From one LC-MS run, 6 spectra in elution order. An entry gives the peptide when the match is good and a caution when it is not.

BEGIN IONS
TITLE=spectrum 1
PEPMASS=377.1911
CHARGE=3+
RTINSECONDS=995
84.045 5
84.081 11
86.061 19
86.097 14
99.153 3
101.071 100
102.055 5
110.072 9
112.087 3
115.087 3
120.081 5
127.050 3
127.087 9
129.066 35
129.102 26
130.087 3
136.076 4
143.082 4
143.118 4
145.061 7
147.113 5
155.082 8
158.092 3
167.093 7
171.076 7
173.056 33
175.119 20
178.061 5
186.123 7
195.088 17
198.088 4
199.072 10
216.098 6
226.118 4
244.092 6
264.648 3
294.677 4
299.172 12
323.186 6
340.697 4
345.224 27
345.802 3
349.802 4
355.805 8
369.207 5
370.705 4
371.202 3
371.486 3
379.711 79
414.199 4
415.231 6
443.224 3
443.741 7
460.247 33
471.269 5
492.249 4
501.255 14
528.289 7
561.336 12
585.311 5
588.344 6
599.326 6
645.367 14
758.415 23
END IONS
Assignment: GADGAP[+15.9949]GKDGLR, 90%
Cleavages seen: 9 of 11
Fragment annotation: 175.119 [y(1)] | 345.224 [y(3)] | 460.247 [y(4)] | 588.344 [y(5)] | 294.677 [y(5)(2+)] | 645.367 [y(6)] | 323.186 [y(6)(2+)] | 758.415 [y(7)] | 379.711 [y(7)(2+)] | 415.231 [y(8)(2+)] | 443.741 [y(9)(2+)] | 501.255 [y(10)(2+)] | 129.066 [b(2)] | 244.092 [b(3)] | 158.092 [y(1)-17] | 443.224 [y(4)-17] | 370.705 [y(7)-18(2+)] | 371.202 [y(7)-17(2+)] | 492.249 [y(10)-18(2+)] | 101.071 [a(2)] | 216.098 [a(3)] | 143.082 [internal-P[+15.9949]G-28] | 145.061 [internal-DG-28] | 171.076 [internal-P[+15.9949]G] | 173.056 [internal-DG] | 186.123 [internal-GK] | 299.172 [internal-P[+15.9949]GK] | 414.199 [internal-P[+15.9949]GKD] | 84.081 [K-17 immonium] | 86.097 [L/I immonium] | 112.087 [R-17 immonium]

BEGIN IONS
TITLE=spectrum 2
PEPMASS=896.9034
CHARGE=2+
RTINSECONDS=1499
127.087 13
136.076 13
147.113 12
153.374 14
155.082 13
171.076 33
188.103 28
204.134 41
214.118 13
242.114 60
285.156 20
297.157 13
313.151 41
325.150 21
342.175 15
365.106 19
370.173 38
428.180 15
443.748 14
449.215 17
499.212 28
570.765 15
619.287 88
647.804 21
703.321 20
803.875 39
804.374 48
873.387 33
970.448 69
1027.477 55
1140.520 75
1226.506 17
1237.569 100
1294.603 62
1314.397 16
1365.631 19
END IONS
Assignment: GEP[+15.9949]GAAGPP[+15.9949]GPP[+15.9949]GPSGEEGK, 70%; other, 30%
Fragment annotation: 147.113 [y(1)] | 204.134 [y(2)] | 703.321 [y(7)] | 873.387 [y(9)] | 970.448 [y(10)] | 1027.477 [y(11)] | 1140.520 [y(12)] | 570.765 [y(12)(2+)] | 1237.569 [y(13)] | 619.287 [y(13)(2+)] | 1294.603 [y(14)] | 647.804 [y(14)(2+)] | 1365.631 [y(15)] | 803.875 [y(18)(2+)] | 428.180 [b(5)] | 499.212 [b(6)] | 127.087 [internal-GP-28] | 155.082 [internal-GP] | 171.076 [internal-P[+15.9949]G] | 242.114 [internal-P[+15.9949]GA] | 297.157 [internal-AAGP] | 313.151 [internal-P[+15.9949]GAA] | 325.150 [internal-GPP[+15.9949]G] | 370.173 [internal-P[+15.9949]GAAG] | 804.374 [y(18)(2+) isotope]

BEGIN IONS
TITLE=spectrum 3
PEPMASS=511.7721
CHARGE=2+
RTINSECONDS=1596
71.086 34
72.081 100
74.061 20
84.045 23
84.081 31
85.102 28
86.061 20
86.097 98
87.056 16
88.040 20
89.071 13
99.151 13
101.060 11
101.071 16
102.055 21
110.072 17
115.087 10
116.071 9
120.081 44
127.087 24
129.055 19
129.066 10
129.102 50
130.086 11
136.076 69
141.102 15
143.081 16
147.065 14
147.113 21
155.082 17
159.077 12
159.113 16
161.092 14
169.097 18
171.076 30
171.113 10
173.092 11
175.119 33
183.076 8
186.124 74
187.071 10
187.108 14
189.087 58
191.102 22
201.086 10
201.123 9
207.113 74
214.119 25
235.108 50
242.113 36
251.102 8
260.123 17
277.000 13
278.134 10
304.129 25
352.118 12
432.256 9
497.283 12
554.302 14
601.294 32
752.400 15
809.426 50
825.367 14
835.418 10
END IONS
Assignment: NVGPTGPAGPR, 75%; other, 25%
Fragment annotation: 175.119 [y(1)] | 497.283 [y(5)] | 554.302 [y(6)] | 752.400 [y(8)] | 809.426 [y(9)] | 214.119 [b(2)] | 87.056 [a(1)] | 186.124 [a(2)] | 72.081 [V immonium] | 74.061 [T immonium]

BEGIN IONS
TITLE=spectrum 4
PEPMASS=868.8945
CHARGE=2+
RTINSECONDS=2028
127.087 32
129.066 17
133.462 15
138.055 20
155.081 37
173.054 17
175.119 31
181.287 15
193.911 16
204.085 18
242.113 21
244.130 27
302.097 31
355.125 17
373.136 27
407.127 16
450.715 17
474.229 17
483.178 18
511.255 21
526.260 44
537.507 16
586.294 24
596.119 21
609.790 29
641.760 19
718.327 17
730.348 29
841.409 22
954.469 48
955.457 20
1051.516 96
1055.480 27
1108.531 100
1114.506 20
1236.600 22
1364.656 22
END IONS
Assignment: DGEAGAQGPP[+15.9949]GPTGPAGER, 70%; other, 30%
Fragment annotation: 175.119 [y(1)] | 586.294 [y(6)] | 841.409 [y(9)] | 954.469 [y(10)] | 1051.516 [y(11)] | 526.260 [y(11)(2+)] | 1108.531 [y(12)] | 1236.600 [y(13)] | 1364.656 [y(15)] | 173.054 [b(2)] | 302.097 [b(3)] | 373.136 [b(4)] | 511.255 [y(5)-18] | 609.790 [y(13)-18(2+)] | 355.125 [b(4)-18] | 483.178 [b(6)-18] | 127.087 [internal-GP-28] | 129.066 [internal-AG] | 155.081 [internal-GP]

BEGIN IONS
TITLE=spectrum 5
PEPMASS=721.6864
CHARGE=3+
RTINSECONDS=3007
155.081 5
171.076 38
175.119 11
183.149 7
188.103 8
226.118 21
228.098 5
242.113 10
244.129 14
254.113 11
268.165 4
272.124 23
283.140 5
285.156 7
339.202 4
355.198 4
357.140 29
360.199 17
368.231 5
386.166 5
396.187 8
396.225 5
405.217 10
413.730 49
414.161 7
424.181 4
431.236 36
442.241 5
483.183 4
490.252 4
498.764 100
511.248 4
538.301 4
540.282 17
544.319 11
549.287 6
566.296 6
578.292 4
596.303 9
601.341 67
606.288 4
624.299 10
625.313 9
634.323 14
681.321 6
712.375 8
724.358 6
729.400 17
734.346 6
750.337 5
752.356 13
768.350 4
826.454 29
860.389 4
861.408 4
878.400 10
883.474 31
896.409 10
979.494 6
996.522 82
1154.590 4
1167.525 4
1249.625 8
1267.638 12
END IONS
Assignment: GSP[+15.9949]GADGPIGAP[+15.9949]GTP[+15.9949]GPQGIAGQR, 65%; other, 35%
Fragment annotation: 175.119 [y(1)] | 360.199 [y(3)] | 431.236 [y(4)] | 544.319 [y(5)] | 601.341 [y(6)] | 729.400 [y(7)] | 826.454 [y(8)] | 413.730 [y(8)(2+)] | 883.474 [y(9)] | 442.241 [y(9)(2+)] | 996.522 [y(10)] | 498.764 [y(10)(2+)] | 549.287 [y(11)(2+)] | 1154.590 [y(12)] | 1267.638 [y(13)] | 634.323 [y(13)(2+)] | 386.166 [b(5)] | 768.350 [b(9)] | 896.409 [b(11)] | 1167.525 [b(14)] | 712.375 [y(7)-17] | 405.217 [y(8)-17(2+)] | 979.494 [y(10)-17] | 490.252 [y(10)-17(2+)] | 540.282 [y(11)-18(2+)] | 1249.625 [y(13)-18] | 625.313 [y(13)-18(2+)] | 483.183 [b(6)-18] | 750.337 [b(9)-18] | 878.400 [b(11)-18] | 155.081 [internal-GP] | 171.076 [internal-P[+15.9949]G] | 226.118 [internal-PQ] | 242.113 [internal-P[+15.9949]GA] | 254.113 [internal-P[+15.9949]GT-18] | 268.165 [internal-GPI] | 272.124 [internal-P[+15.9949]GT] | 283.140 [internal-GPQ] | 339.202 [internal-PIGA] | 355.198 [internal-IGAP[+15.9949]] | 357.140 [internal-P[+15.9949]GAD] | 396.187 [internal-P[+15.9949]GPQ] | 396.225 [internal-PQGI] | 414.161 [internal-P[+15.9949]GADG] | 566.296 [internal-P[+15.9949]GPQGI]

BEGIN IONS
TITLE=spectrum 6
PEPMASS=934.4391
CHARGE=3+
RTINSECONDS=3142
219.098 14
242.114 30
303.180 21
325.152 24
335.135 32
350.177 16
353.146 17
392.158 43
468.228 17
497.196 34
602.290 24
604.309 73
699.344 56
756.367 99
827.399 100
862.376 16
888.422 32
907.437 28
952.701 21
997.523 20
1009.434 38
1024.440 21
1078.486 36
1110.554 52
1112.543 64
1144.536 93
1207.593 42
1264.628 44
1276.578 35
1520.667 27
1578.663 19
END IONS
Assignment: QGPSGSP[+15.9949]GERGP[+15.9949]P[+15.9949]GPMGPP[+15.9949]GLAGPP[+15.9949]GEAGR, 20%; QGPSGSP[+15.9949]GERGPP[+15.9949]GPM[+15.9949]GPP[+15.9949]GLAGPP[+15.9949]GEAGR, 15%; other, 65%
Fragment annotation, assuming the first: 303.180 [y(3)] | 602.290 [y(6)] | 699.344 [y(7)] | 350.177 [y(7)(2+)] | 756.367 [y(8)] | 827.399 [y(9)] | 997.523 [y(11)] | 1110.554 [y(12)] | 1207.593 [y(13)] | 604.309 [y(13)(2+)] | 1264.628 [y(14)] | 888.422 [y(19)(2+)] | 1144.536 [y(24)(2+)] | 353.146 [b(4)-17] | 497.196 [b(6)-17] | 1009.434 [b(11)-17] | 1520.667 [b(16)-17] | 1276.578 [b(28)-18(2+)] | 242.114 [internal-GPS] | 325.152 [internal-GPP[+15.9949]G]

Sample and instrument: Middle Palaeolithic bone tools from an archaeological site in northern France were studied with a combined zooarchaeological, taphonomic, palaeoproteomic, use-wear and experimental approach. Palaeoproteomics was used to identify the animal taxa (bovids, rhinoceroses, cervids) chosen as raw material for the tools. Each run is one archaeological bone specimen. The digest was prepared with trypsin. Fragmentation type: HCD.